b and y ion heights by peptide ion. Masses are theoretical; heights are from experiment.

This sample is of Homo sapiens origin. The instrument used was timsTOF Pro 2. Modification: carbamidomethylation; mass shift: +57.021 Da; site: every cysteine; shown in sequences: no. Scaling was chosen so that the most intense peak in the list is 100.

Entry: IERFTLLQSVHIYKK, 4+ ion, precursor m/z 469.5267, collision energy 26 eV
[275.208, 85] y2+|[438.271, 87] y3+|[501.790, 88] y8++|[546.303, 65] b4+
[551.355, 47] y4+|[558.332, 100] y9++|[614.874, 88] y10++|[647.351, 21] b5+
[662.872, 47] b11++|[688.414, 50] y5+|[760.435, 87] b6+|[787.482, 48] y6+
[874.515, 51] y7+|[1001.578, 26] b8+|[1002.573, 41] y8+

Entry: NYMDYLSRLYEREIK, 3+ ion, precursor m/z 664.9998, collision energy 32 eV
[409.154, 70] b3+|[653.878, 49] y10++|[674.383, 68] y5+|[735.409, 69] y11++
[792.923, 66] y12++|[858.443, 100] y13++|[867.401, 54] b13++|[939.975, 59] y14++

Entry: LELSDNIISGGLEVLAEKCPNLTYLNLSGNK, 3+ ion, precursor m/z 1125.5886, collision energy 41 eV
[356.218, 68] b3+|[558.277, 59] b5+|[672.320, 51] b6+|[785.404, 99] b7+
[811.422, 58] y14++|[875.943, 62] y15++|[898.488, 60] b8+|[908.484, 32] y8+
[968.004, 100] y17++|[985.520, 47] b9+|[1099.563, 8] b11+|[1127.075, 82] b21++
[1138.601, 91] y20++|[1195.623, 59] y22++|[1212.647, 23] b12+|[1239.139, 80] y23++
[1295.681, 91] y24++|[1409.244, 58] y26++|[1466.758, 35] y27++|[1510.274, 74] y28++

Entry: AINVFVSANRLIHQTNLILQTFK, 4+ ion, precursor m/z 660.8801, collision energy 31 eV
[299.171, 57] b3+|[318.689, 51] y5++|[395.229, 73] y3+|[398.240, 83] b4+
[523.287, 25] y4+|[603.348, 71] y10++|[636.372, 59] y5+|[671.878, 100] y11++
[749.456, 41] y6+|[1048.602, 77] y18++|[1205.689, 64] y10+

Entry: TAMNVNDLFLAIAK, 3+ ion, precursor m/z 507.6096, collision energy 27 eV
[515.355, 72] y5+|[662.424, 67] y6+|[746.314, 54] b7+|[775.508, 50] y7+
[890.535, 100] y8+|[1004.578, 28] y9+|[1103.646, 56] y10+

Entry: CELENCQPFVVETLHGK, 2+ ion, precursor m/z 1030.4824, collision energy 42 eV
[532.207, 51] b4+|[555.325, 68] y5+|[646.250, 53] b5+|[783.436, 83] y7+
[806.281, 54] b6+|[934.339, 55] b7+|[1029.573, 95] y9+|[1031.392, 100] b8+
[1126.625, 18] y10+|[1277.529, 45] b10+

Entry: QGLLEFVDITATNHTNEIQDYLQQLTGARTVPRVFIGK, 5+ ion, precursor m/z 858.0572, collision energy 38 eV
[282.181, 38] y5++|[299.171, 100] b3+|[412.255, 54] b4+|[541.298, 34] b5+
[650.896, 36] y12++|[688.366, 37] b6+|[701.420, 43] y13++|[757.962, 37] y14++
[770.394, 13] b14++|[787.435, 40] b7+|[816.509, 28] y7+|[821.991, 98] y15++
[877.939, 31] b16++|[886.021, 44] y16++|[902.462, 35] b8+|[942.460, 38] b17++
[942.562, 21] y17++|[999.002, 41] b18++|[1015.546, 30] b9+|[1024.094, 39] y18++
[1063.032, 21] b19++|[1081.608, 54] y19++|[1116.594, 30] b10+|[1120.545, 39] b20++
[1145.637, 71] y20++|[1202.077, 29] b21++|[1202.179, 38] y21++|[1266.700, 26] y22++
[1323.722, 18] y23++|[1374.246, 8] y24++

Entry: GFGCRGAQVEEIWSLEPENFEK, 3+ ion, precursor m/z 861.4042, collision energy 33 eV
[276.155, 24] y2+|[382.185, 48] y6++|[423.224, 27] y3+|[467.222, 43] b9++
[503.248, 55] y8++|[531.743, 36] b10++|[537.267, 21] y4+|[546.764, 29] y9++
[578.250, 38] b5+|[596.264, 38] b11++|[635.272, 18] b6+|[639.804, 34] y10++
[652.806, 100] b12++|[666.309, 14] y5+|[696.346, 7] y11++|[706.309, 23] b7+
[745.846, 72] b13++|[760.867, 34] y12++|[763.362, 84] y6+|[789.362, 69] b14++
[834.368, 37] b8+|[845.904, 54] b15++|[892.405, 45] y7+|[910.425, 65] b16++
[933.436, 20] b9+|[1005.489, 40] y8+|[1062.479, 31] b10+|[1080.494, 48] b19++
[1092.521, 49] y9+|[1154.029, 33] b20++|[1191.521, 17] b11+|[1218.550, 38] b21++
[1278.600, 25] y10+|[1304.605, 16] b12+|[1391.684, 16] y11+|[1490.685, 19] b13+